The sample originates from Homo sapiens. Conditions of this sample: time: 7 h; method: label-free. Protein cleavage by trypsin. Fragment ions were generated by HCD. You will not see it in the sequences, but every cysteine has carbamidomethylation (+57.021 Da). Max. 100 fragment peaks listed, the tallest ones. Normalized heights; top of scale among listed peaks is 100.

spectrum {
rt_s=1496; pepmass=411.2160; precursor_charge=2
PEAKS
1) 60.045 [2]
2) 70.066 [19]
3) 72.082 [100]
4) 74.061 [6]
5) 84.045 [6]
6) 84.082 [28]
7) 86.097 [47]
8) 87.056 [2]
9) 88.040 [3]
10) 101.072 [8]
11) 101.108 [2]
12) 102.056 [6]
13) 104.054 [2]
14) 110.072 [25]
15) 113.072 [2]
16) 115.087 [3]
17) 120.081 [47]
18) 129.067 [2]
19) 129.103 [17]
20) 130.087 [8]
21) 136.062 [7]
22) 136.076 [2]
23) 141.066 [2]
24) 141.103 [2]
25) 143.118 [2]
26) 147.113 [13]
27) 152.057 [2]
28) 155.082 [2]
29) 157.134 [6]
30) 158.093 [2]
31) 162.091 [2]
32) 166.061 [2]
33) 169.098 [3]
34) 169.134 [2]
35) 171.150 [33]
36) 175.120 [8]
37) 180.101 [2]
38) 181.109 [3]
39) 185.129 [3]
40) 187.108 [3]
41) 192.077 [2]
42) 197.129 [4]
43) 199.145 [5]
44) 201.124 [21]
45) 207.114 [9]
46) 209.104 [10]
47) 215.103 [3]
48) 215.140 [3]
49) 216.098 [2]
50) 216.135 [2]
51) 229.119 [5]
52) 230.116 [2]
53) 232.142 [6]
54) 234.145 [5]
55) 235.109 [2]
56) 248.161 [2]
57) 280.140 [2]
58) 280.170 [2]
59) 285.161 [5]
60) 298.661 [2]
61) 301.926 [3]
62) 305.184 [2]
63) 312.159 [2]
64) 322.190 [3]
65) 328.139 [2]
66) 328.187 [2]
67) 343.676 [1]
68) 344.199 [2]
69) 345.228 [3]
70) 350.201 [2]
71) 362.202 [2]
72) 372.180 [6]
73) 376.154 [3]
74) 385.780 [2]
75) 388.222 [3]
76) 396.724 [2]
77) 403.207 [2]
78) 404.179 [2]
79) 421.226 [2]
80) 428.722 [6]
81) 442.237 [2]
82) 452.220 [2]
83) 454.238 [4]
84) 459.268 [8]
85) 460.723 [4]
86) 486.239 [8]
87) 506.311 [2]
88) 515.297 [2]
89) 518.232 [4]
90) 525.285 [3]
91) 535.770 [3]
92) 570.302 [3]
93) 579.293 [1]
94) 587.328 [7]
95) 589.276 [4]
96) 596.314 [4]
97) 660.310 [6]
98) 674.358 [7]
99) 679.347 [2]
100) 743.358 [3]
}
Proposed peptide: FSQNIGR (confidence 0.99)
Theoretical neutral mass: 820.4192 Da | Matched intensity: 26% | Cleavages seen: 6 of 6 | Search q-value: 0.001 | Source protein: MRG/MORF4L-binding protein (MRGBP, Q9NV56) | Taxon: Homo sapiens | Residues whose order the peaks leave open: none
Interpreted peaks: 86.097 = imm L/I, 120.081 = imm F, 207.114 = a2+, 459.268 = y4+, 101.072 = imm Q, 175.120 = y1+, 674.358 = y6+, 587.328 = y5+, 84.045 = imm Q-NH3, 232.142 = y2+, 570.302 = y5-NH3+, 345.228 = y3+, 87.056 = imm N, 60.045 = imm S, 235.109 = b2+, 442.237 = y4-NH3+, 158.093 = y1-NH3+